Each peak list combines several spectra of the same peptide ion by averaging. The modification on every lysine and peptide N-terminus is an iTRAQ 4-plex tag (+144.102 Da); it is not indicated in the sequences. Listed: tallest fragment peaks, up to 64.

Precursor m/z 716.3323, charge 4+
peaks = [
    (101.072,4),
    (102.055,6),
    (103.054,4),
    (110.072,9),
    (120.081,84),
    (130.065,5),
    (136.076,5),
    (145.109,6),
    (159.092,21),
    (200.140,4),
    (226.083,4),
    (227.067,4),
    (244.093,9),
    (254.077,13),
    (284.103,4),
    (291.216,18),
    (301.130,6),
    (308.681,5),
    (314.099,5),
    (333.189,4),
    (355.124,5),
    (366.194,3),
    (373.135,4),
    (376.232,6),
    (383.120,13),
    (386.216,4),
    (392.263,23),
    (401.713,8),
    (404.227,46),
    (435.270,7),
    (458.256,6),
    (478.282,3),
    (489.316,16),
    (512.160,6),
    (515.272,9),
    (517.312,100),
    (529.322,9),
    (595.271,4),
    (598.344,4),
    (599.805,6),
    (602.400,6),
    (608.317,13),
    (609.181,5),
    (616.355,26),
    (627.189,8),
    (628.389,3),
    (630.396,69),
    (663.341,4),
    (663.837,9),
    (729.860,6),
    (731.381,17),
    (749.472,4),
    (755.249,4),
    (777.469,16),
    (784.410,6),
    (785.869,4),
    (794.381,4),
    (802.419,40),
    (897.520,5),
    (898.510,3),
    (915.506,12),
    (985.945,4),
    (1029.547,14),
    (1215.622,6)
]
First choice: TSALLFSS[+79.9663]DEEDQWNIADSHTK, 60%; alternatively TSALLFS[+79.9663]SDEEDQWNIADSHTK, 40%
Taxon: Mus musculus
Identified fragments (best match): y1 = 291.22, y2 = 392.26, y3 = 529.32, y4 = 616.36, y4(2+) = 308.68, y5 = 731.38, y5(2+) = 366.19, y6 = 802.42, y6(2+) = 401.71, y7 = 915.51, y7(2+) = 458.26, y8 = 1029.55, y8(2+) = 515.27, y9 = 1215.62, y9(2+) = 608.32, y11(2+) = 729.86, y12(2+) = 794.38, b2 = 333.19, b3 = 404.23, b4 = 517.31, b5 = 630.40, b6 = 777.47, y4-H2O = 598.34, y6-H2O = 784.41, y9-NH3(2+) = 599.81, y10-H2O(2+) = 663.34, y10-NH3(2+) = 663.84, y12-NH3(2+) = 785.87, b3-H2O = 386.22, a3 = 376.23, a4 = 489.32, a5 = 602.40, a6 = 749.47, int DQ = 244.09, int WN = 301.13, int EDQ-H2O = 355.12, int EDQ = 373.14, immonium Q = 101.07, immonium E = 102.06, immonium H = 110.07, immonium F = 120.08, immonium W = 159.09, tag ion = 145.11

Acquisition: Biological source: Mus musculus. The peptide ions were fragmented by HCD.